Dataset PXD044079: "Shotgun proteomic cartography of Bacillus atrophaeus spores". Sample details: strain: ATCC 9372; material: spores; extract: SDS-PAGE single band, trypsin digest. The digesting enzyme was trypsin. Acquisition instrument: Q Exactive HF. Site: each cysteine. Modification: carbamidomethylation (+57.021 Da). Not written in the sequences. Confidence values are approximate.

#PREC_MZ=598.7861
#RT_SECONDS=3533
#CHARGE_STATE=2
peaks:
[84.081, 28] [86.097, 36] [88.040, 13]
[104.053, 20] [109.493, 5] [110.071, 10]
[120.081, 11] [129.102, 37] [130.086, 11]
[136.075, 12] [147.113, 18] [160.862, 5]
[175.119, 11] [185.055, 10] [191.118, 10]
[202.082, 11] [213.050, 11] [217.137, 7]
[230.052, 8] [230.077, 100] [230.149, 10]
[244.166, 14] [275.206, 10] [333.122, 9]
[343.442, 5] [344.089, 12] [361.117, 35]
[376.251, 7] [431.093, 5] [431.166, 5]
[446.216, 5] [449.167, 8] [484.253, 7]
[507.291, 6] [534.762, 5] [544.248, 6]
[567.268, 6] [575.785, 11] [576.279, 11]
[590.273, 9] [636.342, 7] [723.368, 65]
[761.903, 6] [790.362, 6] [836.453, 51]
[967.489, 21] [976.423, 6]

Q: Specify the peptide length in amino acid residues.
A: It contains 10 residues.

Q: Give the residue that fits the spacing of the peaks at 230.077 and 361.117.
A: The distance between the peaks is 131.040, which fits the residue mass of methionine (M), 131.040.

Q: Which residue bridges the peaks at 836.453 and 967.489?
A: gap=131.036; residue=methionine (M); residue mass=131.040

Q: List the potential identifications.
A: DNMLSEMTKK
Reliability: 99%
Lower-ranked matches: none

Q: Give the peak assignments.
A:
147.113	y(1)
275.206	y(2)
376.251	y(3)
507.291	y(4)
636.342	y(5)
723.368	y(6)
836.453	y(7)
967.489	y(8)
484.253	y(8)++
230.077	b(2)
361.117	b(3)
129.102	y(1)-H2O
130.086	y(1)-NH3
213.050	b(2)-NH3
344.089	b(3)-NH3
88.040	a(1)
202.082	a(2)
333.122	a(3)
590.273	p-NH3++
230.149	internal TK
449.167	internal SEMT
84.081	immonium K-NH3
86.097	immonium L/I
104.053	immonium M

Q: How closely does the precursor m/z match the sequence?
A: Since the calculated m/z is 598.7861, the error works out to 0.0 ppm.

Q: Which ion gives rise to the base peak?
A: You are looking at b(2) at m/z 230.077, which corresponds to the first 2 residues (DN), charge 1+.

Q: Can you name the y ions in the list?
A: y1, y2, y3, y4, y5, y6, y7 and y8.

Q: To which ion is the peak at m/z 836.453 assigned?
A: Peak at m/z 836.453, assigned y(7): the last 7 residues (LSEMTKK), charge 1+.